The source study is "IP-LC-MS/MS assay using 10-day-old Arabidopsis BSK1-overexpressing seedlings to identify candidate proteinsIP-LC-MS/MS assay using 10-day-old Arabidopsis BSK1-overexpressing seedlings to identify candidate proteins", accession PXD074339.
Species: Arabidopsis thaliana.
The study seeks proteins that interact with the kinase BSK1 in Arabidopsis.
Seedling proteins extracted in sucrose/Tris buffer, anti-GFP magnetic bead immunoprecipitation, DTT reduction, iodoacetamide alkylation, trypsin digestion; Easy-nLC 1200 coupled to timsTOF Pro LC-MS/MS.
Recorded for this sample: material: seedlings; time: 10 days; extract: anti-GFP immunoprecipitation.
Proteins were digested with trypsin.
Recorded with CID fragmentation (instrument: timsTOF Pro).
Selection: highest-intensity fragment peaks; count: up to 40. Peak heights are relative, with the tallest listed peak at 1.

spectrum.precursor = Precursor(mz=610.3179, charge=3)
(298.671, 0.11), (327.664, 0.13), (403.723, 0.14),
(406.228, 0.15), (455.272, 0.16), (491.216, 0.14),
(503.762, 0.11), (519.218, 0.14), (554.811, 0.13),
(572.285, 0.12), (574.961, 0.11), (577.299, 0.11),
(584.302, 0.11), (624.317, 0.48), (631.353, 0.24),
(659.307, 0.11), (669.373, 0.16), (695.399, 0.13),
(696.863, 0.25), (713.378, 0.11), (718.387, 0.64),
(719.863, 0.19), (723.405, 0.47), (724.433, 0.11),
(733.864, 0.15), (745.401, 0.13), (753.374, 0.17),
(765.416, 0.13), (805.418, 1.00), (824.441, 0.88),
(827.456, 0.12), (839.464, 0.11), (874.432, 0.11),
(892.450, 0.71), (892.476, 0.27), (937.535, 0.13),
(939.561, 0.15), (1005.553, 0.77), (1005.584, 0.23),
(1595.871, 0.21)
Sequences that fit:
1. SKGFGFVTLSSSQEVQK: 90%
Calculated monoisotopic mass: 1827.9367 Da | Error: -2.6 ppm | Matched intensity: 62% | Bonds covered: 7 of 16 | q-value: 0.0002 | Stretches of unproven order: S1-F6, Q13-K17
Peak annotations: 805.418 y7, 824.441 b8, 1005.553 y9, 892.450 y8, 718.387 y6, 624.317 b6, 723.405 b7, 696.863 y13-NH3 2+, 631.353 y5, 719.863 b14-NH3 2+, 403.723 b8-H2O 2+, 695.399 a7, 937.535 b9, 874.432 y8-H2O